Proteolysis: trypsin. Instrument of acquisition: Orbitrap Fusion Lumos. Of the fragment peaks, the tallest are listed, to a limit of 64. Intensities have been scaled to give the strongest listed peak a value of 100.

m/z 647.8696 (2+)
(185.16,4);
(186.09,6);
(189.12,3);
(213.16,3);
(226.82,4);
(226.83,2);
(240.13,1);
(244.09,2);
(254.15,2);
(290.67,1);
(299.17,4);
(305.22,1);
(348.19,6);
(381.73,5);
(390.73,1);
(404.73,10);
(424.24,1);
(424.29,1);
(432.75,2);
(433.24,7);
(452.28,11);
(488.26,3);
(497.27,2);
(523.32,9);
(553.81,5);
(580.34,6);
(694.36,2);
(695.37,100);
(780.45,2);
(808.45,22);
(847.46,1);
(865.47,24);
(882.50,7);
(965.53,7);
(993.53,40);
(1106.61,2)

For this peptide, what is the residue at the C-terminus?
Alanine, i.e. A.

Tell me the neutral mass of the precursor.
1293.725 Da, found by subtracting 1.00728 from the m/z and multiplying the difference by 2.

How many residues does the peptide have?
It contains 10 residues.

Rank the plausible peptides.
[+304.2071]-FAGDLGQLVA
ID confidence: near certain, 99%

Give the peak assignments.
y2 189.12
b1 452.28
b2 523.32
b3 580.34
b4 695.37
b5 808.45
b6 865.47
b7 993.53
b8 1106.61
b6-18 847.46
a1 424.29
a5 780.45
a7 965.53
int. LV-28 185.16
int. GQ 186.09
int. LV 213.16
int. AGD 244.09
int. LGQ 299.17
tag ion 305.22

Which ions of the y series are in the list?
y2.

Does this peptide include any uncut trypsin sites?
There are none.